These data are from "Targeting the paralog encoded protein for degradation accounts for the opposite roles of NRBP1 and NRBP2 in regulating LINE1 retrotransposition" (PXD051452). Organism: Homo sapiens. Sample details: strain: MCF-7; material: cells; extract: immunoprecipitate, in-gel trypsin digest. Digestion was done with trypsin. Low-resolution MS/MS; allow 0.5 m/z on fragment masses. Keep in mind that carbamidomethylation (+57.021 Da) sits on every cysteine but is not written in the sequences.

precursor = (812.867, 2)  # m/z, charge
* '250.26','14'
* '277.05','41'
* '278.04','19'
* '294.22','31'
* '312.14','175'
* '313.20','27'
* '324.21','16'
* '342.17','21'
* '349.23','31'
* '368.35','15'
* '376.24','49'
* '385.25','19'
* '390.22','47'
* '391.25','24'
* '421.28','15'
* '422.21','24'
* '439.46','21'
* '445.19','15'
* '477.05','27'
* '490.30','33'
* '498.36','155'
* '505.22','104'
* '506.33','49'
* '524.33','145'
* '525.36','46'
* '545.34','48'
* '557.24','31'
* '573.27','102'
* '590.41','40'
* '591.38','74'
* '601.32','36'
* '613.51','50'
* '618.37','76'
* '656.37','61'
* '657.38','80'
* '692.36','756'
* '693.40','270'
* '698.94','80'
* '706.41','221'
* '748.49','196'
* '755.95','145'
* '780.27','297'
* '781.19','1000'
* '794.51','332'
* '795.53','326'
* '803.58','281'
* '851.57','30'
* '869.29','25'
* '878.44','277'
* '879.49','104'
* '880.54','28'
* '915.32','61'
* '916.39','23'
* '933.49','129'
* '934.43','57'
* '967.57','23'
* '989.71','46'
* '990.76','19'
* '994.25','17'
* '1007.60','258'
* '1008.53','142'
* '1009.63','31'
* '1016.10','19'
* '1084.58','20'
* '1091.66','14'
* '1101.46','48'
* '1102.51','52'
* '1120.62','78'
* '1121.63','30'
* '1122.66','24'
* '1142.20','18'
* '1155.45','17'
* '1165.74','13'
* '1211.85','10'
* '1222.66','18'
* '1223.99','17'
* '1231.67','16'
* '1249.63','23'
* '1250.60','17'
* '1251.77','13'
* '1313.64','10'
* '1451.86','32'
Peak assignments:
- 312.14: y2
- 524.33: y4
- 692.36: y6
- 878.44: y8
- 1007.60: y9
- 1120.62: y10
- 1249.63: y11
- 698.94: y12^2
- 376.24: b3
- 505.22: b4
- 618.37: b5
- 933.49: b8
- 1101.46: b10
- 1313.64: b12
- 294.22: y2-18
- 1102.51: y10-18
- 1231.67: y11-18
- 601.32: b5-17
- 590.41: a5
- 525.36: y4 M+1
- 693.40: y6 M+1
- 879.49: y8 M+1
- 934.43: b8 M+1
- 1008.53: y9 M+1
- 1121.63: y10 M+1
- 1250.60: y11 M+1
Leading candidate: DIM[+15.9949]EIEGEPAPDHR
Conf.: 0.99
Mods: oxidation on M3
Formula: C67H105N19O26S
Explained intensity: 41%
Bond coverage: 8 of 13
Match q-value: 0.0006
Protein match: Microtubule-actin cross-linking factor 1, isoforms 1/2/3/4/5 (MACF1, Q9UPN3)
Residues: 4067-4080
Species: Homo sapiens
Neutral mass: 1623.719 Da
Residues the ladder does not order: D1-I2, G7-E8, P9-A10, P11-D12, H13-R14